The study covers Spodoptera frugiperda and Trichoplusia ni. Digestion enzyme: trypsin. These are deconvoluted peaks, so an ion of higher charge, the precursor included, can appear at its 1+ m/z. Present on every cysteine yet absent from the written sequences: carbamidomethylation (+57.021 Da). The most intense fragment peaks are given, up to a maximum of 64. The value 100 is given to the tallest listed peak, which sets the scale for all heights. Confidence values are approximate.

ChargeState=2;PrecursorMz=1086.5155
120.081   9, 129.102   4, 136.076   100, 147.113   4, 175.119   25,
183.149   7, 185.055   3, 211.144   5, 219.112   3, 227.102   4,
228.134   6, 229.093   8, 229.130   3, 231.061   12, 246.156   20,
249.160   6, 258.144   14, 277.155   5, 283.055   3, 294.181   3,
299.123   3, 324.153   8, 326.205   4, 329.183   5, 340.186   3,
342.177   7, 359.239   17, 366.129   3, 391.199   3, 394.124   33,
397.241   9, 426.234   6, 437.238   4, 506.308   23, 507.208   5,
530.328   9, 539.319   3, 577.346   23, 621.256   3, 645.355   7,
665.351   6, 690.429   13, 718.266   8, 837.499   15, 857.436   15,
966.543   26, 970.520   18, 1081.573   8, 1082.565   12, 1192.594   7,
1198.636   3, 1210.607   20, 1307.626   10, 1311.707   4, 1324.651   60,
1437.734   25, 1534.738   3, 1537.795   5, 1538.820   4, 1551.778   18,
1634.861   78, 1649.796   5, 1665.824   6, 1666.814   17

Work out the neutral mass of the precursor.
It is 2171.016 Da, since (m/z − 1.00728) × 2 gives that value.

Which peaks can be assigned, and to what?
175.12 = y1 +R | 246.16 = y2 +A | 359.24 = y3 +I | 506.31 = y4 +F | 577.35 = y5 +A | 690.43 = y6 +L | 837.50 = y7 +F | 966.54 = y8 +E | 1081.57 = y9 +D | 1210.61 = y10 +E | 1324.65 = y11 +N | 1437.73 = y12 +L | 1551.78 = y13 +N | 1665.82 = y14 +N | 231.06 = b2 +DD | 394.12 = b3 +Y | 507.21 = b4 +L | 621.26 = b5 +N | 229.13 = y2-NH3 | 1192.59 = y10-H2O | 1307.63 = y11-NH3 | 718.27 = b6-NH3 | 366.13 = a3 | 219.11 = internal AF | 228.13 = internal LN | 229.09 = internal NN | 249.16 = internal YL-CO | 277.16 = internal YL | 342.18 = internal LNN | 391.20 = internal YLN | 120.08 = immonium F | 136.08 = immonium Y

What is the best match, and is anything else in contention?
DDYLNNLNEDEFLAFIAR - almost certain, 99%

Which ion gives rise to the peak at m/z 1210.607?
The peak at m/z 1210.607 is y10: the last 10 residues (EDEFLAFIAR), charge 1+.

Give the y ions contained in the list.
y1, y2, y3, y4, y5, y6, y7, y8, y9, y10, y11, y12, y13 and y14.

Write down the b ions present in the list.
b2, b3, b4 and b5.

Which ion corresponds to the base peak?
The peak at m/z 136.076 belongs to immonium Y, i.e. the immonium ion of tyrosine.